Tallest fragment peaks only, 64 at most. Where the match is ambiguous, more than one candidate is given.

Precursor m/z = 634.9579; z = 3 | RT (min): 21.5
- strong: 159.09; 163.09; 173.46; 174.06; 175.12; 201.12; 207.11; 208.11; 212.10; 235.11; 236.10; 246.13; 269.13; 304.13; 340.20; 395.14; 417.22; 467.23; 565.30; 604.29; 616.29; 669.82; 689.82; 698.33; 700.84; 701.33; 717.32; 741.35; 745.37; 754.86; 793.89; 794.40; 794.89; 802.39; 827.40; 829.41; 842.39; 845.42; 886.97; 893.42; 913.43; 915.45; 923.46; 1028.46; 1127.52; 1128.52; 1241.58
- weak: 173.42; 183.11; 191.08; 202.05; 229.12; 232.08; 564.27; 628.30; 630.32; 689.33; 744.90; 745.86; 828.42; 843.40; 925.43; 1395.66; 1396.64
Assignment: YAC(+57.02)IGPNVDATHHYER (confidence 99%)
PTMs: carbamidomethylation on C3
Precursor mass error: +2.1 ppm
Intensity explained: 42%
Backbone bonds with an ion: 13 of 15
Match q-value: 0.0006
From protein: M42 glutamyl aminopeptidase (yhfE, D5RA41)
Location: 312-327
Species: Fusobacterium nucleatum
Residues the ladder does not order: Y1-A2, Y14-E15
Annotated peaks: y12++ 698.33 | y8 1028.46 | b3 395.14 | a2 207.11 | y4 604.29 | y11++ 669.82 | y7 913.43 | y5 741.35 | y3 467.23 | y6 842.39 | y1 175.12 | b2 235.11 | int. GPN 269.13 | int. PN 212.10 | y13++ 754.86 | y9 M+1 1128.52 | y10 1241.58 | y9 1127.52 | int. AC(+57.02) 232.08 | y9++ 564.27 | y13-H2O++ 745.86

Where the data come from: Taxonomy: Fusobacterium nucleatum subsp. nucleatum ATCC 23726. Experimental condition: strain: ATCC 23726. For digestion, trypsin was used. Mass spectrometer Orbitrap Fusion, fragmentation HCD.